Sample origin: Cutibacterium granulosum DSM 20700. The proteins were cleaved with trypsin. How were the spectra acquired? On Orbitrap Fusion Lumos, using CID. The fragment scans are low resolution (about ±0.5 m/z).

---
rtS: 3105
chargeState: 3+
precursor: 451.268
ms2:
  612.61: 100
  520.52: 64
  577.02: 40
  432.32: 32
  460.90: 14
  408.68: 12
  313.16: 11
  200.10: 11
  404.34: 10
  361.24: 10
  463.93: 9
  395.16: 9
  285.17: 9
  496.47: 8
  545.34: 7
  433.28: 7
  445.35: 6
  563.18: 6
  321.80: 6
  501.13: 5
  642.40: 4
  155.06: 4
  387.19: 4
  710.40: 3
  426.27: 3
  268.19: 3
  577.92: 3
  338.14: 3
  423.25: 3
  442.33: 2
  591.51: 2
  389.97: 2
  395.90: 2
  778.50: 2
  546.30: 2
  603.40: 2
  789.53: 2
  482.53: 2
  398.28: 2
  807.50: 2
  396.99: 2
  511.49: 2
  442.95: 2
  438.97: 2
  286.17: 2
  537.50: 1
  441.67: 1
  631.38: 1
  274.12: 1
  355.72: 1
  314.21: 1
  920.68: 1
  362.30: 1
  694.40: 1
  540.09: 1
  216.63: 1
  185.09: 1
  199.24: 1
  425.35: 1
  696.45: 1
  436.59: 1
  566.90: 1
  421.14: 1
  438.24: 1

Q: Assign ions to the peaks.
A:
* 612.61 = y(11)^2
* 520.52 = y(9)^2
* 577.02 = y(10)^2
* 432.32 = y(4)
* 460.90 = b(9)^2
* 408.68 = y(11)^3
* 313.16 = b(4)
* 200.10 = b(3)
* 404.34 = b(8)^2
* 361.24 = y(3)
* 463.93 = y(8)^2
* 395.16 = y(7)^2 or b(8)-H2O^2
* 285.17 = a(4)
* 496.47 = b(10)^2
* 433.28 = y(4)+i
* 445.35 = parent-H2O^3
* 321.80 = y(6)^2
* 642.40 = y(6)
* 710.40 = b(7)
* 426.27 = b(5)
* 362.30 = y(3)+i

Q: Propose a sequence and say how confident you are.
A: GAALLHFPLASVR
Match confidence: 99%